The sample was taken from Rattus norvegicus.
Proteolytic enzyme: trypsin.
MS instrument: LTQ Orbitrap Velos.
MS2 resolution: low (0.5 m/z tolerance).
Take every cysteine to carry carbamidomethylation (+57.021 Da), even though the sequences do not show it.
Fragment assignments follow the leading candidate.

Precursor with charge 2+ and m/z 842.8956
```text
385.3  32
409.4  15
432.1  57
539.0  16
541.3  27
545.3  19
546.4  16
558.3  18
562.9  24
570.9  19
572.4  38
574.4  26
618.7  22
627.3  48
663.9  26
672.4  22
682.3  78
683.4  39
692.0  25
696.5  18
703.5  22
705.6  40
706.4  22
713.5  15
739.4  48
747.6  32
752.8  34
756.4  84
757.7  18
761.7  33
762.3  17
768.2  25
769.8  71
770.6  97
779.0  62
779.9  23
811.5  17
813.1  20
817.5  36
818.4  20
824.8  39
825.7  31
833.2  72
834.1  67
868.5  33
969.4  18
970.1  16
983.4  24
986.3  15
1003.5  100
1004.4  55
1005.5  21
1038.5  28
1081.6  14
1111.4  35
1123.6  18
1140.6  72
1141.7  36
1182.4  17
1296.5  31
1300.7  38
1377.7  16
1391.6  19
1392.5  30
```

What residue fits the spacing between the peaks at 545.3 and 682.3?
A gap of 137.0 fits histidine (H), residue mass 137.1.

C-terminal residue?
K, lysine.

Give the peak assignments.
409.4 -> y7(2+), 432.1 -> b3, 545.3 -> b4, 570.9 -> y10(2+), 574.4 -> y5, 627.3 -> y11(2+), 682.3 -> b5, 683.4 -> b5 13C, 692.0 -> y12(2+), 703.5 -> y6, 739.4 -> b6, 756.4 -> y13(2+), 817.5 -> y7, 818.4 -> y7 13C, 868.5 -> b7, 1003.5 -> y9, 1004.4 -> y9 13C, 1111.4 -> b9, 1123.6 -> y10-17, 1140.6 -> y10, 1141.7 -> y10 13C, 1296.5 -> b11, 1391.6 -> b12-18

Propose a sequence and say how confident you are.
1. (+42.01)-MEELHGENEGKLEK - near certain

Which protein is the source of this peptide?
Transcription elongation factor A like 3 (Tceal6, M0RBL8), residues 1 to 14; it is shared, with other genes numbering 1.

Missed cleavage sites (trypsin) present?
The number of missed sites is 1: after K11.